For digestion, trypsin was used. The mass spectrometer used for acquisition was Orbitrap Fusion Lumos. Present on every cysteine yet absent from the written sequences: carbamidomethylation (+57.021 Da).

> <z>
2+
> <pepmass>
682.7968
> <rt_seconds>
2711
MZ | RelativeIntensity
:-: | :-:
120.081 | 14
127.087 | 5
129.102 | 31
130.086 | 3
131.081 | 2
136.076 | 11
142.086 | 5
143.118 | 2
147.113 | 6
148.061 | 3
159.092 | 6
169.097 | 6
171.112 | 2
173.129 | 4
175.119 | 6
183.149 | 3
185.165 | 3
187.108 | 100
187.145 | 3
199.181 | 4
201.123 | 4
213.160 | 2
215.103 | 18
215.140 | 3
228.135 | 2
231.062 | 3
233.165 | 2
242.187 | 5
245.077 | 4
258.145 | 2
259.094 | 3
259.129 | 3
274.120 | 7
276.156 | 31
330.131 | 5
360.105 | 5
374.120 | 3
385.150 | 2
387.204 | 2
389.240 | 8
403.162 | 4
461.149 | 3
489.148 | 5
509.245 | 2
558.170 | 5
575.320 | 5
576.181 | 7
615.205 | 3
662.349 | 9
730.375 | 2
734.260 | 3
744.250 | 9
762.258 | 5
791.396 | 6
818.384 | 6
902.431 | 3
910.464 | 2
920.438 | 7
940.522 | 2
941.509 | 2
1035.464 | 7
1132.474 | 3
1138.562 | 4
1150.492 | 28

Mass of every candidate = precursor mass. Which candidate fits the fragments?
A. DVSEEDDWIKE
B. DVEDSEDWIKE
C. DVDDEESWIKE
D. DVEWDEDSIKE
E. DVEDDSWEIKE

C; DVDDEESWIKE. b and y ions with a match: 6 for A, 6 for B, 11 for C, 5 for D and 6 for E.

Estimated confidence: confident
Fragment matches: 148.061 [y1] | 159.092 [Imm-W] | 187.108 [a2] | 215.103 [b2] | 231.062 [DD internal] | 242.187 [IK internal] | 245.077 [DE internal] | 258.145 [y2-18] | 259.094 [EE internal] | 259.129 [y2-17] | 274.120 [SW internal] | 276.156 [y2] | 330.131 [b3] | 360.105 [DDE internal] | 374.120 [DEE internal] | 385.150 [ESW-18 internal] | 387.204 [SWI internal] | 389.240 [y3] | 403.162 [ESW internal] | 461.149 [DEES internal] | 489.148 [DDEE internal] | 575.320 [y4] | 662.349 [y5] | 791.396 [y6] | 902.431 [y7-18] | 920.438 [y7] | 1035.464 [y8] | 1132.474 [y9-18] | 1150.492 [y9]